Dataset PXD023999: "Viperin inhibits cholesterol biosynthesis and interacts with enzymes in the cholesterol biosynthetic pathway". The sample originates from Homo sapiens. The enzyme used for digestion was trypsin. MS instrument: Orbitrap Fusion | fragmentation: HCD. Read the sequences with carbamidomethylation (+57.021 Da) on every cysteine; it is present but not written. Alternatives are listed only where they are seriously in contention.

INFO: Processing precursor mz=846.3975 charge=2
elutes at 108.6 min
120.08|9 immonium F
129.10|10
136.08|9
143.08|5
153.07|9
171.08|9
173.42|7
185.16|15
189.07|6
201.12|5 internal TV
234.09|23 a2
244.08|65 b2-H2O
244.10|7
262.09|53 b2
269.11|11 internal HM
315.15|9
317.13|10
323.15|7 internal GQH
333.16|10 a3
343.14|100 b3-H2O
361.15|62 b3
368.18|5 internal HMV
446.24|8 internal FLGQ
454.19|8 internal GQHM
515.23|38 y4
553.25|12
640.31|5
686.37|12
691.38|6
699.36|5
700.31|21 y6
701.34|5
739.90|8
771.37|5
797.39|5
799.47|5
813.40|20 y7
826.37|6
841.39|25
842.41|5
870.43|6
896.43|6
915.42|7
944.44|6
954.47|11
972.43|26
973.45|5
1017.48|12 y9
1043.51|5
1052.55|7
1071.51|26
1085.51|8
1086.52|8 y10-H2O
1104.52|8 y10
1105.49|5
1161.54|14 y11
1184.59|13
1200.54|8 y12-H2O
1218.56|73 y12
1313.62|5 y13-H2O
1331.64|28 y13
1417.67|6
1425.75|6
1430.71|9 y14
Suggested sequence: CTVIGGSGFLGQHMVE
How sure: 99%
Elemental formula: C72H114N20O23S2
Error: -0.2 ppm
Explained intensity: 64%
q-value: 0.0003
From protein: Sterol-4-alpha-carboxylate 3-dehydrogenase, decarboxylating (NSDHL, Q15738)
Specificity: one end was not made by the enzyme
Residues the ladder does not order: C1-T2, G8-F9, G11-Q12, H13-E16